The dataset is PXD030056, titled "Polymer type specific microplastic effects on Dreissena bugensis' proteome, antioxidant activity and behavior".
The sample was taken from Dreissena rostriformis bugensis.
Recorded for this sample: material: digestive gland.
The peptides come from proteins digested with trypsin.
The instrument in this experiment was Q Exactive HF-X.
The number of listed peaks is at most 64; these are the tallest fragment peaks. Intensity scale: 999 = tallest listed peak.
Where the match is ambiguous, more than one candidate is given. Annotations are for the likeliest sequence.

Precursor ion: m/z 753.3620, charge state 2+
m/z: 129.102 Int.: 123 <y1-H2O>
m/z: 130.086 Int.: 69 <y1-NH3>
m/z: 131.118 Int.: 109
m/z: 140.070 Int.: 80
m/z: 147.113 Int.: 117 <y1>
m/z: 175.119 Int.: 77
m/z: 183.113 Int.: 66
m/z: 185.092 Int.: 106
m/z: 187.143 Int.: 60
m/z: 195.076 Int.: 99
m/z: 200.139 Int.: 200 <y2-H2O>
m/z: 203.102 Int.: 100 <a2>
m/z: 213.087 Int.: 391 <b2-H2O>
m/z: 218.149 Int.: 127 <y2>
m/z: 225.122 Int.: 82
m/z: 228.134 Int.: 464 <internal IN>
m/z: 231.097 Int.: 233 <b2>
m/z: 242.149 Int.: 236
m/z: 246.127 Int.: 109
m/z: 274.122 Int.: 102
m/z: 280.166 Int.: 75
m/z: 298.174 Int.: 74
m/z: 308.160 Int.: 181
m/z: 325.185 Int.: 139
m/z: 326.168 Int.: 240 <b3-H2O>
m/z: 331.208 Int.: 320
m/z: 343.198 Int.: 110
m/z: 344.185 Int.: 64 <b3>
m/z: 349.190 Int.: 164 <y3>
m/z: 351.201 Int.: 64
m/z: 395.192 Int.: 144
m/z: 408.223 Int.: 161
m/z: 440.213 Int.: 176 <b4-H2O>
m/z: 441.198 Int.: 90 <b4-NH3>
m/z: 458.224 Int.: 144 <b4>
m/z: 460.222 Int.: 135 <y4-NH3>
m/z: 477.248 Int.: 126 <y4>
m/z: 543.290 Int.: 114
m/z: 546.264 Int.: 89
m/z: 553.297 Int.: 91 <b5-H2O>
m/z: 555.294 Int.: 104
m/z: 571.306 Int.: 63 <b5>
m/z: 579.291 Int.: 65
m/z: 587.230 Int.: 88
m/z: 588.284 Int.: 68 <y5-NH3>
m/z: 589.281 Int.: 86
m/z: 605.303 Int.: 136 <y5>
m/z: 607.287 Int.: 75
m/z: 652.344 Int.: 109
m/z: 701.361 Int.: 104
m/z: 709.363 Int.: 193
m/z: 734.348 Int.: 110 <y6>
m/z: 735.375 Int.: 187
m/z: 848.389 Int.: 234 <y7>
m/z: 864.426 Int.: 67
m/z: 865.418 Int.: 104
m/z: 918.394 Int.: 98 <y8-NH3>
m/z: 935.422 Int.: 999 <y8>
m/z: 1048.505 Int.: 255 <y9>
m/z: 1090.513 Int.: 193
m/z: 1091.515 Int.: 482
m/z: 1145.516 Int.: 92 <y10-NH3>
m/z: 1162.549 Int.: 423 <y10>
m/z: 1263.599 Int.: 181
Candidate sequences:
- ETINISNEQQMAK (90%)
Mods: none
Theoretical neutral mass: 1504.7192 Da
Mass error: -6.4 ppm
Share of listed intensity explained: 54%
Backbone bonds with an ion: 11 of 12
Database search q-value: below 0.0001
Measured neutral mass: 1504.709 Da
Order not shown by the fragments: E1-T2